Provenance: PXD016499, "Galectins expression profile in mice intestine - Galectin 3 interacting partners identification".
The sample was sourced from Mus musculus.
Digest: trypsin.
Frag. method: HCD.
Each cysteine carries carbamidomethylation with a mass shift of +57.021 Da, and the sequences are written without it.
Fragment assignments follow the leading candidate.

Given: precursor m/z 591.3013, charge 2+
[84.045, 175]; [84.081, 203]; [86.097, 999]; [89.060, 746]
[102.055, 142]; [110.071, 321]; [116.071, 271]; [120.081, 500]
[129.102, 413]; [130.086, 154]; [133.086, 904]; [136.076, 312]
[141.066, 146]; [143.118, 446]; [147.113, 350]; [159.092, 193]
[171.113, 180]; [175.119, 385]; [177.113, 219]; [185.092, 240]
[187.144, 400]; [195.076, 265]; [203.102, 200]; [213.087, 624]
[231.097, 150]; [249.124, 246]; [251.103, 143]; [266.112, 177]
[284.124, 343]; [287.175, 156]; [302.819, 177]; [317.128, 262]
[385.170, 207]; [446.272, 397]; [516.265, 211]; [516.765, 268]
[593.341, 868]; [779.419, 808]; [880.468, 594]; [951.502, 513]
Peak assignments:
| m/z | ion |
|---|---|
| 175.12 | y1 +R |
| 446.27 | y4 +ALS |
| 593.34 | y5 +F |
| 779.42 | y6 +W |
| 880.47 | y7 +T |
| 951.50 | y8 +A |
| 231.10 | b2 +[+42.0106]-TS |
| 213.09 | b2-H2O |
| 284.12 | b3-H2O |
| 385.17 | b4-H2O |
| 116.07 | a1 |
| 203.10 | a2 |
| 86.10 | imm. L/I |
| 120.08 | imm. F |
| 159.09 | imm. W |
Ranking:
1. [+42.0106]-TSATWFALSR (0.80)
2. none of these (0.20)